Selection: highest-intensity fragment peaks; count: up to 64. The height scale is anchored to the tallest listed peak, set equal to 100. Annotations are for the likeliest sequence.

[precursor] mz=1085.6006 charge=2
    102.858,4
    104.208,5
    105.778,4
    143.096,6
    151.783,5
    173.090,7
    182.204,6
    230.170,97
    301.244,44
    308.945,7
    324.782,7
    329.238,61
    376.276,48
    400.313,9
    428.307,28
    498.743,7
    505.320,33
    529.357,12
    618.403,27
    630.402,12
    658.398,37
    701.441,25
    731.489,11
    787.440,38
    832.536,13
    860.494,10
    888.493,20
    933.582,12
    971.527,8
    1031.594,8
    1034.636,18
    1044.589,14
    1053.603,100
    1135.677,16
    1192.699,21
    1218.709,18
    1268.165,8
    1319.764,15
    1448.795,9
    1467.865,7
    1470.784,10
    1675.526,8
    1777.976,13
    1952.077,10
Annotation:
376.276: y1 +K[TMT6plex]
505.320: y2 +E
618.403: y3 +I
731.489: y4 +I
832.536: y5 +T
933.582: y6 +T
1034.636: y7 +T
1135.677: y8 +T
329.238: b1 +[TMT6plex]-V
428.307: b2 +V
529.357: b3 +T
658.398: b4 +E
787.440: b5 +E
888.493: b6 +T
1218.709: y9-CH4SO
1319.764: y10-CH4SO
971.527: b7-CH4SO
301.244: a1
400.313: a2
630.402: a4
860.494: a6
1053.603: precursor-CH4SO 2+
230.170: cleaved tag
Sequence: [TMT6plex]-VVTEETM[Oxidation]TTTTIIEK[TMT6plex] 99%
Chemical formula: C88[13C]8H166N18[15N]2O33S
Error: +0.5 ppm
Explained intensity: 78%
Backbone bonds with an ion: 14 of 14
Precursor neutral mass: 2169.187 Da
Residues the ladder does not order: none

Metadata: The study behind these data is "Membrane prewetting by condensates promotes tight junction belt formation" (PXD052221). The analysed material came from Canis lupus familiaris. APEX2 biotin-phenol labelling, SP3 digestion with trypsin, TMT10plex labelling, high-pH fractionation into 6 fractions, nanoLC on Orbitrap Fusion Lumos, data-dependent acquisition. Conditions of this sample: strain: MDCK-II. The proteins were cleaved with trypsin. For these measurements the instrument was Orbitrap Fusion Lumos.